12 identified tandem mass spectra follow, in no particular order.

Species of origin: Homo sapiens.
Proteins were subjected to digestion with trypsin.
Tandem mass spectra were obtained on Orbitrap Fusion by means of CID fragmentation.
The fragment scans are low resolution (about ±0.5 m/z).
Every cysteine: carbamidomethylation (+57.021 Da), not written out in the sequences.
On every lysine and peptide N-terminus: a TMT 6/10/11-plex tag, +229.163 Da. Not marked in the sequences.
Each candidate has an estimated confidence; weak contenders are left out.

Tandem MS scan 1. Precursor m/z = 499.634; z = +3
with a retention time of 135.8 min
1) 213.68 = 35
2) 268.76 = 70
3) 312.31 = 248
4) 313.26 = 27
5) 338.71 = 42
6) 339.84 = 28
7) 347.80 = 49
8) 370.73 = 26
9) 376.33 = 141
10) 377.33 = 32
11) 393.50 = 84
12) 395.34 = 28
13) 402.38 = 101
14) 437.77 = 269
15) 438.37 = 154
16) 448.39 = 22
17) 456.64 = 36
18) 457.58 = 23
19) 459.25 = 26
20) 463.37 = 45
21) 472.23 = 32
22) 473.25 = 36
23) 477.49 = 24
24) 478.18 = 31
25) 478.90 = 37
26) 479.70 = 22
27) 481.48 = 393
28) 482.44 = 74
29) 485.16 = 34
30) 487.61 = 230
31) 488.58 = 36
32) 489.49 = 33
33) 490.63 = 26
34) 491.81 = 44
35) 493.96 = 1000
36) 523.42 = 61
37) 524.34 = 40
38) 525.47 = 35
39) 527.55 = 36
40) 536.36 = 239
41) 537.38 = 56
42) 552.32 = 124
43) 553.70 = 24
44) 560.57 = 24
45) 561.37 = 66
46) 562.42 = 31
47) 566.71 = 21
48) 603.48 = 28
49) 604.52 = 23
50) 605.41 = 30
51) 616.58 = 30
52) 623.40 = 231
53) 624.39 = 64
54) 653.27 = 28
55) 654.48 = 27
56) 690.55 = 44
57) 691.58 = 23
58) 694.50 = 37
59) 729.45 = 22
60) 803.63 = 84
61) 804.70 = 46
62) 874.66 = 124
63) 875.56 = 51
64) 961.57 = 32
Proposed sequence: FILSLASCK - 99%
Chemical formula: C63[13C]8H119N13[15N]2O17S
Theoretical neutral mass: 1495.8838 Da
Bonds covered: 6 of 8
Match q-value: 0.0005
Marked peaks: y1 (376.33), y2 (536.36), y3 (623.40), y3++ (312.31), y4 (694.50), y4++ (347.80), b3 (603.48), b4 (690.55), b5 (803.63), b5++ (402.38), b6 (874.66), b6++ (437.77), b7 (961.57), b7++ (481.48), y3-H2O (605.41), b5-H2O++ (393.50), parent-H2O+++ (493.96), y2 iso1 (537.38), y3 iso1 (624.39), b4 iso1 (691.58), b5 iso1 (804.70), b6 iso1 (875.56)

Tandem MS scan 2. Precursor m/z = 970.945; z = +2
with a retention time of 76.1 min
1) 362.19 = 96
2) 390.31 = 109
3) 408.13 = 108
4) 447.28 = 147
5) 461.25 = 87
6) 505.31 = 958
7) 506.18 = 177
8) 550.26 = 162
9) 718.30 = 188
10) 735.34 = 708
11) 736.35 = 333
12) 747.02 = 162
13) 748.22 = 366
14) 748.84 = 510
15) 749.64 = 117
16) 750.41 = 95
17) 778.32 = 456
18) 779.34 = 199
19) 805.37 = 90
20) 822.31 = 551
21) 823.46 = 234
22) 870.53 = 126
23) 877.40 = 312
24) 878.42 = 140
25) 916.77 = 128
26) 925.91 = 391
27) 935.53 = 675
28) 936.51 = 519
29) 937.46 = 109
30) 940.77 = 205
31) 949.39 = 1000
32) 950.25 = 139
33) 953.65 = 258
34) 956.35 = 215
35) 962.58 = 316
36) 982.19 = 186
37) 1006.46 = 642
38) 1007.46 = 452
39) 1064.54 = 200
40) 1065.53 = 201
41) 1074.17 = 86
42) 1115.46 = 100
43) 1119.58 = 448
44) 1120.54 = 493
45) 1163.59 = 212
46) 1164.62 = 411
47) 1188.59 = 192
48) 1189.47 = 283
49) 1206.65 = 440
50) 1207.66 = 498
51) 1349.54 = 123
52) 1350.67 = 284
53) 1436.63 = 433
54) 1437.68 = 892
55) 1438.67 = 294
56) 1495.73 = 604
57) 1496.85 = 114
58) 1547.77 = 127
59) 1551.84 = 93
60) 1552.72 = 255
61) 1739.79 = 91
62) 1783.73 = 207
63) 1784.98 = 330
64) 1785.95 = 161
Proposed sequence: CDSGEVELSPCTTTR - 99%
Chemical formula: C74[13C]4H130N21[15N]O31S2
Theoretical neutral mass: 1939.8818 Da
Bonds covered: 8 of 14
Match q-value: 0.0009
Marked peaks: y6 (735.34), y7 (822.31), y8 (935.53), y9 (1064.54), y10 (1163.59), y12 (1349.54), y13 (1436.63), y14 (1551.84), b1 (390.31), b2 (505.31), b5 (778.32), b6 (877.40), b7 (1006.46), b8 (1119.58), b9 (1206.65), y4-NH3 (461.25), y6-NH3 (718.30), y7-NH3 (805.37), b9-H2O (1188.59), a1 (362.19), b2 iso1 (506.18), y6 iso1 (736.35), b5 iso1 (779.34), y7 iso1 (823.46), b6 iso1 (878.42), y8 iso1 (936.51), b7 iso1 (1007.46)

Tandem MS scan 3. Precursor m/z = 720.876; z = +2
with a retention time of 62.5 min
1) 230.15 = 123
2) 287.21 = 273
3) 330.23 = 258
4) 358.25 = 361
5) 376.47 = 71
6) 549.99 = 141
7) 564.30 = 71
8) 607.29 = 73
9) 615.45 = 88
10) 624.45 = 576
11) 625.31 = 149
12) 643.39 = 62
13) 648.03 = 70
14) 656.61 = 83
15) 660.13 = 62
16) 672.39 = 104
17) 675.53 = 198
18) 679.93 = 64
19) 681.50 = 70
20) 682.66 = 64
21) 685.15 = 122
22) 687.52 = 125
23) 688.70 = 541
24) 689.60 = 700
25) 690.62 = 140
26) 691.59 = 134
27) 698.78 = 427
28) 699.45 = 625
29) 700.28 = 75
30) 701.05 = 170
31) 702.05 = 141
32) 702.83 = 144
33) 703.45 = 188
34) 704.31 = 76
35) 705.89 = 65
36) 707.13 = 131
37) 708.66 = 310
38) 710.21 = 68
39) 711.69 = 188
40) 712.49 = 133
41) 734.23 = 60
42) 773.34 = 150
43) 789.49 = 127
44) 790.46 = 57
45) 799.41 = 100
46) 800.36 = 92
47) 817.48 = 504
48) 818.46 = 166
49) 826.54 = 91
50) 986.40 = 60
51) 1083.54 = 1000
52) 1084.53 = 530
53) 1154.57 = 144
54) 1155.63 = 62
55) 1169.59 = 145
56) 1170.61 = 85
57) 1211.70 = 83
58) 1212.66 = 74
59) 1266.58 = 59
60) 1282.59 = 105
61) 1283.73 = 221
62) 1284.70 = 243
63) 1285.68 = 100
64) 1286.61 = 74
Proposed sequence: GAPCTTPPSAPR - 99%
Chemical formula: C58[13C]4H102N17[15N]O19S
Theoretical neutral mass: 1439.7394 Da
Bonds covered: 7 of 11
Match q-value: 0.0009
Marked peaks: y6 (624.45), y8 (826.54), y9 (986.40), y10 (1083.54), y11 (1154.57), b1 (287.21), b2 (358.25), b4 (615.45), b6 (817.48), b10 (1169.59), b11 (1266.58), y6-NH3 (607.29), b6-H2O (799.41), a2 (330.23), parent-H2O++ (711.69), y6 iso1 (625.31), b6 iso1 (818.46), y10 iso1 (1084.53), y11 iso1 (1155.63), b10 iso1 (1170.61)

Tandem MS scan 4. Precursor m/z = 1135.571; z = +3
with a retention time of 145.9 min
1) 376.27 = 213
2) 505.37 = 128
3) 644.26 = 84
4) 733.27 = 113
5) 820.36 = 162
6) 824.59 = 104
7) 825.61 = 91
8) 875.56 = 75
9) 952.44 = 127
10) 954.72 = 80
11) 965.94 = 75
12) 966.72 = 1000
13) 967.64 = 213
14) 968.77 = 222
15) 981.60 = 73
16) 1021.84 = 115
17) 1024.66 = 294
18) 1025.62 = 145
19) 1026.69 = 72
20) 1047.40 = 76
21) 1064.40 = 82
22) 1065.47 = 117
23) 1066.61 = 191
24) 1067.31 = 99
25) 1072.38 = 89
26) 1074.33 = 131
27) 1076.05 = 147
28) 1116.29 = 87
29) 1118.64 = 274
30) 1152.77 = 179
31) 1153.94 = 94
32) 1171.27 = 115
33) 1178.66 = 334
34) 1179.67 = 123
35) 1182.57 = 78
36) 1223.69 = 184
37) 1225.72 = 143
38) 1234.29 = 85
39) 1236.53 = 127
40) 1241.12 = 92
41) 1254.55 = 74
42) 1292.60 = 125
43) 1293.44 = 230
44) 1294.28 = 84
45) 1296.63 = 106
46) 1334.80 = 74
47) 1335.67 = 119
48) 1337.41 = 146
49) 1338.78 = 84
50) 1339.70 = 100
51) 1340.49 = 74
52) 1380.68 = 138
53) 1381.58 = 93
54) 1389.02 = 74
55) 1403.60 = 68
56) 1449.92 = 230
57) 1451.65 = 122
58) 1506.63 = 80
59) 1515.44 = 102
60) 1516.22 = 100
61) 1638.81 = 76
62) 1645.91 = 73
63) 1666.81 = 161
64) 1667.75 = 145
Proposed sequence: DGEYEELLNSSSISSLLDAQGFSDLEK - 99%
Chemical formula: C142[13C]8H236N32[15N]2O55
Theoretical neutral mass: 3403.6924 Da
Bonds covered: 13 of 26
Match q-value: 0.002
Marked peaks: y1 (376.27), y2 (505.37), y5 (820.36), y7 (1024.66), y8 (1152.77), y9 (1223.69), y10 (1338.78), y11 (1451.65), b6 (952.44), b7 (1065.47), b8 (1178.66), b9 (1292.60), b13 (1666.81), b22++ (1293.44), b26++ (1515.44), b7-H2O (1047.40), a13 (1638.81), y7 iso1 (1025.62), y8 iso1 (1153.94), b8 iso1 (1179.67), b13 iso1 (1667.75)

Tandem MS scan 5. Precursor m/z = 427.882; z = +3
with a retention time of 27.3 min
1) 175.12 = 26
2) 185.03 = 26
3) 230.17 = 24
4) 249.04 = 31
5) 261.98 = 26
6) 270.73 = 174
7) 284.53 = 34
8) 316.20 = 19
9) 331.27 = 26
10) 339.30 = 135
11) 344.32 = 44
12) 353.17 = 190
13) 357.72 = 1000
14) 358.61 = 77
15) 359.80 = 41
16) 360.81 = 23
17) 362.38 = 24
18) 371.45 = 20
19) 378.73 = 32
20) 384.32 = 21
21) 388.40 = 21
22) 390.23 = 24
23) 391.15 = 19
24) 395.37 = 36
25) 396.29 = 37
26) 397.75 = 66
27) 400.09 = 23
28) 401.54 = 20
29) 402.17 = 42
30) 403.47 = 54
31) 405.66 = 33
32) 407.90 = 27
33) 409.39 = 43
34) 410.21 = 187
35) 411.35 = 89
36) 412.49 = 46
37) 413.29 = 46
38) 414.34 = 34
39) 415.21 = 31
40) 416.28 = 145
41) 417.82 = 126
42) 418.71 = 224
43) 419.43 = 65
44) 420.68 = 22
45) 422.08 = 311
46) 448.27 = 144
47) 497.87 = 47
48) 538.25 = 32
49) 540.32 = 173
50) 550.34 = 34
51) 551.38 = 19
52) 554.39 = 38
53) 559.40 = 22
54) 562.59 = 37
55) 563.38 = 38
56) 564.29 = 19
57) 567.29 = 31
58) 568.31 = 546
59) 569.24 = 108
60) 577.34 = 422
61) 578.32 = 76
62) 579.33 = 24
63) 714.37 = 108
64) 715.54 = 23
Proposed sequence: NSHHECIR - 99%
Chemical formula: C49[13C]4H85N18[15N]O16S
Theoretical neutral mass: 1280.6247 Da
Bonds covered: 4 of 7
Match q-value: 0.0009
Marked peaks: y1 (175.12), y3 (448.27), y4 (577.34), y5 (714.37), y5++ (357.72), b3 (568.31), b4++ (353.17), b2-H2O (413.29), b3-H2O (550.34), a3 (540.32), parent-H2O+++ (422.08), b3 iso1 (569.24), y4 iso1 (578.32), y5 iso1 (715.54)

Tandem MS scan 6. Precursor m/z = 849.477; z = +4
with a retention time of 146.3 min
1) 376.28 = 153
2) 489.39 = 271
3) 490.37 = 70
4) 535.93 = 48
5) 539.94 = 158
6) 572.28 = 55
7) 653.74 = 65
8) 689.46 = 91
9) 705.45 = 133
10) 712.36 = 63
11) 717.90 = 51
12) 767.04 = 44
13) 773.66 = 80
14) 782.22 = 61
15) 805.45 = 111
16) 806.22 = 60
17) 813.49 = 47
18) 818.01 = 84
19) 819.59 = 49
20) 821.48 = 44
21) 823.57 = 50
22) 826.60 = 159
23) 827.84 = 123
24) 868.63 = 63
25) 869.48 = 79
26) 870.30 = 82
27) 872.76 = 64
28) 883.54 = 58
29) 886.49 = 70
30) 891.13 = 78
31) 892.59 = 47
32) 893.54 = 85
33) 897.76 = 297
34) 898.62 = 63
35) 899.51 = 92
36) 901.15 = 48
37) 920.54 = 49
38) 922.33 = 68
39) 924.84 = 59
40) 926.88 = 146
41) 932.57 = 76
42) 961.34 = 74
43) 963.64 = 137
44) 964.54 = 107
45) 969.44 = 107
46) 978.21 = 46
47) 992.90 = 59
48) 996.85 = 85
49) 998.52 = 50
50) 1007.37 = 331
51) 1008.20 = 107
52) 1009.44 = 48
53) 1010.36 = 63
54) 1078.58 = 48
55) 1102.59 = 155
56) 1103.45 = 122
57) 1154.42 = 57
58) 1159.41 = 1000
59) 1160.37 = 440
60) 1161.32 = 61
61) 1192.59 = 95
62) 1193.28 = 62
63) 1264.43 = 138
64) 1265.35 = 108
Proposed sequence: TVYALPTIAFAFVCHPSVLPIYSELK - 90%
Chemical formula: C157[13C]8H254N32[15N]2O40S
Theoretical neutral mass: 3393.8816 Da
Bonds covered: 9 of 25
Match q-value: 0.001
Marked peaks: y1 (376.28), y2 (489.39), y4 (705.45), y5 (868.63), y7 (1078.58), y7++ (539.94), y13++ (886.49), y18++ (1154.42), b14++ (892.59), b18++ (1102.59), b19++ (1159.41), b21++ (1264.43), y6-H2O (963.64), y10++ or b11++ (689.46), y2 iso1 (490.37), y6-H2O iso1 (964.54)

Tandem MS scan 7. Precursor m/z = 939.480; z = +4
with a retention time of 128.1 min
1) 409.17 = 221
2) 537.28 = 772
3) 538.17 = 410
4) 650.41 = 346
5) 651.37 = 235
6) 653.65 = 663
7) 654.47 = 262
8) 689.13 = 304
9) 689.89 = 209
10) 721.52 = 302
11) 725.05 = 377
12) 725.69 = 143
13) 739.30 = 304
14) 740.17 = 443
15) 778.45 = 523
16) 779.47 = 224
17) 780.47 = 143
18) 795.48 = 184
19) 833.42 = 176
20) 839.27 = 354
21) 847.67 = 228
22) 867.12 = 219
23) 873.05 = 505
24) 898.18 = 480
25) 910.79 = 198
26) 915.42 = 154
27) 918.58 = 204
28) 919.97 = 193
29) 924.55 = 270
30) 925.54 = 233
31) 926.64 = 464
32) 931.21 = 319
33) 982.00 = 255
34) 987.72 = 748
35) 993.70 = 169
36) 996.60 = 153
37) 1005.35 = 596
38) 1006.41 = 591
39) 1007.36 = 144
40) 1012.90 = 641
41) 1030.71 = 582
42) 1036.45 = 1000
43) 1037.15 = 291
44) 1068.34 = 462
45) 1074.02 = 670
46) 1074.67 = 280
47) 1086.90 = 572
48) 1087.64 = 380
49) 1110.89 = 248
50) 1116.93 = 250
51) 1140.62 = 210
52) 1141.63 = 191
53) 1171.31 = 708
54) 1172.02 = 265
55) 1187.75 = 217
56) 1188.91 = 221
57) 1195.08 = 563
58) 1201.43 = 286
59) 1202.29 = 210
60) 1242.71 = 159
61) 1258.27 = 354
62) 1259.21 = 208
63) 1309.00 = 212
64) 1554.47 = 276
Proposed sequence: TKEEM(ox)IVATSQTSQYGGDLTNTFGAIQYAR - 90%
Chemical formula: C157[13C]8H262N40[15N]2O55S
Theoretical neutral mass: 3753.8926 Da
Bonds covered: 12 of 29
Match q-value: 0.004
Marked peaks: y3 (409.17), y4 (537.28), y5 (650.41), y6 (721.52), y7 (778.45), y10 (1140.62), b7++ (653.65), b8++ (689.13), b9++ (739.30), b14++ (1005.35), b15++ (1086.90), b18++ (1201.43), a4 (918.58), y7 iso1 (779.47), y10 iso1 (1141.63)

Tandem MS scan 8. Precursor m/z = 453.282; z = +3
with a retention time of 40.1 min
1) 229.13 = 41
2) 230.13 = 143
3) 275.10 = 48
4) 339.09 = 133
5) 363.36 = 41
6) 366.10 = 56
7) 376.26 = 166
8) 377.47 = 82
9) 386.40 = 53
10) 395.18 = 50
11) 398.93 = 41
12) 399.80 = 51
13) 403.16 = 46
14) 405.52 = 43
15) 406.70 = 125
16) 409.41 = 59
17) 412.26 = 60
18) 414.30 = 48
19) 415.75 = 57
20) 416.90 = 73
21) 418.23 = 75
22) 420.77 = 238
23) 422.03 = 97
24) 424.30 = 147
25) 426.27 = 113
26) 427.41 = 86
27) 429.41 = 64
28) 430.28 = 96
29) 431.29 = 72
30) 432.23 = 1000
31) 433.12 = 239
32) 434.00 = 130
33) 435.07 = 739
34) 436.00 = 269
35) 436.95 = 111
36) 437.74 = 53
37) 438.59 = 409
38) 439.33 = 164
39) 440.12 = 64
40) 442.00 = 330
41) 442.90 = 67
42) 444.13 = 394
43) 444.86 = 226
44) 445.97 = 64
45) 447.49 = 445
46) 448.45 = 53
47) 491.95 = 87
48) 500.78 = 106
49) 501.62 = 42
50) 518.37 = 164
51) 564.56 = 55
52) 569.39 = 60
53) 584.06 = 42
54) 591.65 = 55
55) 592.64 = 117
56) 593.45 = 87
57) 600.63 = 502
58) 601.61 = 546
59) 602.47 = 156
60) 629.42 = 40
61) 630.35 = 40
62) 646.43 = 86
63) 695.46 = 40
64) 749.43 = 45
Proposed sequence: RPTQQAAK - 99%
Chemical formula: C53[13C]8H106N16[15N]2O16
Theoretical neutral mass: 1356.8243 Da
Bonds covered: 5 of 7
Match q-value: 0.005
Marked peaks: y1 (376.26), y3 (518.37), y4 (646.43), y6++ (438.59), b1 (386.40), b5++ (420.77), b7++ (491.95)

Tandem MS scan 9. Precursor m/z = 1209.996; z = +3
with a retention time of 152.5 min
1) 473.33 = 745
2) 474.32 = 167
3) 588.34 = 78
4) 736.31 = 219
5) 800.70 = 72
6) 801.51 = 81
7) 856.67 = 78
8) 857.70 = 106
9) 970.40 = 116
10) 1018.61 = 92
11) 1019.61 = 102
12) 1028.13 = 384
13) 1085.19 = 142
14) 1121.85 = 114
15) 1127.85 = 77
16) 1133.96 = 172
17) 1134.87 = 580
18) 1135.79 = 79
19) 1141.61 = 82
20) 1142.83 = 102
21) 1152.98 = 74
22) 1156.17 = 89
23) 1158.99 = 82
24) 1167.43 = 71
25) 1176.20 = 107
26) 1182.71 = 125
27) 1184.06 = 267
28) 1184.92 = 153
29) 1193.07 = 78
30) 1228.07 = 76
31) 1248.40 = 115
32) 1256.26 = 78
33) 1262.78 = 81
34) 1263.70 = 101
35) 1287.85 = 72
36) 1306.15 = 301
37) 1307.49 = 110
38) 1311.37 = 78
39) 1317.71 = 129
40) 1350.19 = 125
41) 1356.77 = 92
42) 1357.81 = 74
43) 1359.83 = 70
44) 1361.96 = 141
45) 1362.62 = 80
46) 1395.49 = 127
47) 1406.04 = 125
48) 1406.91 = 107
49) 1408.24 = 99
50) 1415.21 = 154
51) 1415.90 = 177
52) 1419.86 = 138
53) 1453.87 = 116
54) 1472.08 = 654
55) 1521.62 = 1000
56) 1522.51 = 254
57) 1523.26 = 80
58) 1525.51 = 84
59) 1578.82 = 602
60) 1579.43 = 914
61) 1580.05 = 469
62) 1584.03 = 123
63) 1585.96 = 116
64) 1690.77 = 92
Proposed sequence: EAQKELEALIQNLDNVVEDSMLVDPK - 99%
Chemical formula: C150[13C]12H270N35[15N]3O52S
Theoretical neutral mass: 3626.9686 Da
Bonds covered: 11 of 25
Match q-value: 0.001
Marked peaks: y2 (473.33), y3 (588.34), y5 (800.70), y8 (1133.96), y9 (1262.78), y10 (1361.96), b9++ (736.31), b10 (1584.03), b11++ (856.67), b13++ (970.40), b17++ (1184.06), b18++ (1248.40), b19++ (1306.15), b21++ (1415.21), b24++ (1578.82), b21-H2O++ (1406.04), y2 iso1 (474.32)

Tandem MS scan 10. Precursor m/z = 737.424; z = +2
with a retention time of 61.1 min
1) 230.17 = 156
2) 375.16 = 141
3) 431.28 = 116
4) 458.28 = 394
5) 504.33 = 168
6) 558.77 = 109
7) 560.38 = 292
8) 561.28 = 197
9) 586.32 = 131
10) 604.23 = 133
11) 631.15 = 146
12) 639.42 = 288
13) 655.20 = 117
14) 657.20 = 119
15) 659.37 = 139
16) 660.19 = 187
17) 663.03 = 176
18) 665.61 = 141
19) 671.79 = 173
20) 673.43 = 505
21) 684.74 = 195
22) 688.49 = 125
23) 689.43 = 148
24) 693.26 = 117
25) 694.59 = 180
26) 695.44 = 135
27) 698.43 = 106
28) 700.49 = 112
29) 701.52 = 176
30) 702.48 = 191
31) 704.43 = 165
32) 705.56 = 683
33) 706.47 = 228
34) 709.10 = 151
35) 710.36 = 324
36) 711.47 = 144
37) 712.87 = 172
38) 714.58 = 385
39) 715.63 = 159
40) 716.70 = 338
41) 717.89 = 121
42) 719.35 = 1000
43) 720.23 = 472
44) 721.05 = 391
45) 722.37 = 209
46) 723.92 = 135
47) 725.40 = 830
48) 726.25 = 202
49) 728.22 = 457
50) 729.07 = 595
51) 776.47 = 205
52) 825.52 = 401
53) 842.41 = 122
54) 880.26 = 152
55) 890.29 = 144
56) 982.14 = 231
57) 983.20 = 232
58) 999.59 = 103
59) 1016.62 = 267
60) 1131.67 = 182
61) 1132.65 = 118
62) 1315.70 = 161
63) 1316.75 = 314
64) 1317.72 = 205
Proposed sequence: IDQQQQQK - 98%
Chemical formula: C57[13C]8H110N16[15N]2O20
Theoretical neutral mass: 1472.8353 Da
Bonds covered: 6 of 7
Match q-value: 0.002
Marked peaks: y2 (504.33), y6 (1016.62), y7 (1131.67), b2 (458.28), b3 (586.32), b4 (714.58), b5 (842.41), y6-NH3 (999.59), parent-H2O++ (728.22), b4 iso1 (715.63), y7 iso1 (1132.65)

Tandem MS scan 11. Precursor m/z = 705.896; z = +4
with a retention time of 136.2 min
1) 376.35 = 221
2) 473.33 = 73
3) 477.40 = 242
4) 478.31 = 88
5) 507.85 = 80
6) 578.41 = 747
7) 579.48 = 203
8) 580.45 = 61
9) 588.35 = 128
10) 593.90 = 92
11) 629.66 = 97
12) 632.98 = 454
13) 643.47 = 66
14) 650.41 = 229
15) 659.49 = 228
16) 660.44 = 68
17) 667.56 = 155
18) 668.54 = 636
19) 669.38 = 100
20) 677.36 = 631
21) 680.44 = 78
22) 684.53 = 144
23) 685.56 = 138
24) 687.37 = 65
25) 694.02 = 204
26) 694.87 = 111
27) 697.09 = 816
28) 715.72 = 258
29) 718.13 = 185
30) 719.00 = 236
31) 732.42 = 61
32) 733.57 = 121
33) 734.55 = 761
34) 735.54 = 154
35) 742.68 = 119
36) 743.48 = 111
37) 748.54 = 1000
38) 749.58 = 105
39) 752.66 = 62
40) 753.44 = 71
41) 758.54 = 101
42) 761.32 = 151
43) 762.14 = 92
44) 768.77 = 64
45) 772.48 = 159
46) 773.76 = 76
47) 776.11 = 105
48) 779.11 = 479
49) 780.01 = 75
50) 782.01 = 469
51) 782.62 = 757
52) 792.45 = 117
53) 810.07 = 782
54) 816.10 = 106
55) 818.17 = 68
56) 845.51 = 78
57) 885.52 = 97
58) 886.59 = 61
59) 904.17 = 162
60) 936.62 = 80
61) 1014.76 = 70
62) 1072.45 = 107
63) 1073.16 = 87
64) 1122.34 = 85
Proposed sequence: LDGAWLEGDLSVADKDVTTK - 99%
Chemical formula: C117[13C]12H209N26[15N]3O40
Theoretical neutral mass: 2819.5525 Da
Bonds covered: 13 of 19
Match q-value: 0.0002
Marked peaks: y1 (376.35), y2 (477.40), y3 (578.41), y4 (677.36), y5 (792.45), y7++ (632.98), y8++ (668.54), y9++ (718.13), y11++ (818.17), y13++ (904.17), b5 (772.48), b6 (885.52), b10++ (650.41), b11++ (694.02), b13++ (779.11), b17++ (1122.34), y4-H2O (659.49), y10-H2O++ (752.66), b12-H2O++ (734.55), y2 iso1 (478.31), y3 iso1 (579.48), b6 iso1 (886.59)

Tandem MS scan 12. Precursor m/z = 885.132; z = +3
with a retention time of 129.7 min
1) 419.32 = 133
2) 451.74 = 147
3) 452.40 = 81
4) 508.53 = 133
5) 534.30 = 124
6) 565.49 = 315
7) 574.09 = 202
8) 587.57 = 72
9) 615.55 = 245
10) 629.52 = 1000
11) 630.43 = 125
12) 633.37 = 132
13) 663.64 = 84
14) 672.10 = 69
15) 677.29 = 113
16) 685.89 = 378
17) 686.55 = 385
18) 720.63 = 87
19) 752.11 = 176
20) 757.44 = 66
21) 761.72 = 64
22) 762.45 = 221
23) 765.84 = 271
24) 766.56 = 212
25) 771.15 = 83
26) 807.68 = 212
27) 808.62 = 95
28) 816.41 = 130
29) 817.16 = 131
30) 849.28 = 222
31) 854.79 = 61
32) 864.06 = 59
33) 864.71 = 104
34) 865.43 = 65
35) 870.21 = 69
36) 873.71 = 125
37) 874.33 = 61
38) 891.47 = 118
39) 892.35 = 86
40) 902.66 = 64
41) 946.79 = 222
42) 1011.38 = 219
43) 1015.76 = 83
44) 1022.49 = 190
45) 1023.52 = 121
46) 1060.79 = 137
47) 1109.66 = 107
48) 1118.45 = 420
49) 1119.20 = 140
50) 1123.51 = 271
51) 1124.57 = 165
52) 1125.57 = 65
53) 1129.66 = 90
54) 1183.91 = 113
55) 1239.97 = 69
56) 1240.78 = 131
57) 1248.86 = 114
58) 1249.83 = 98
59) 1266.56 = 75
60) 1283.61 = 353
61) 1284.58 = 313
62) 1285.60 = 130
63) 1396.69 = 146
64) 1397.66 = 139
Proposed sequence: KVSELNQLCTMEEVDMIR - 99%
Chemical formula: C106[13C]8H195N27[15N]2O36S3
Theoretical neutral mass: 2652.3691 Da
Bonds covered: 15 of 17
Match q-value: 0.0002
Marked peaks: y3 (419.32), y4 (534.30), y5 (633.37), y6 (762.45), y7 (891.47), y8 (1022.49), y9 (1123.51), y10 (1283.61), y11 (1396.69), b1 (587.57), b2 (686.55), b4 (902.66), b5 (1015.76), b5++ (508.53), b6 (1129.66), b6++ (565.49), b7++ (629.52), b8++ (685.89), b9++ (765.84), b10++ (816.41), b12++ (946.79), b13++ (1011.38), b14++ (1060.79), b15++ (1118.45), b16++ (1183.91), y10-NH3 (1266.56), b10-H2O++ (807.68), y7 iso1 (892.35), y8 iso1 (1023.52), y9 iso1 (1124.57), y10 iso1 (1284.58), y11 iso1 (1397.66)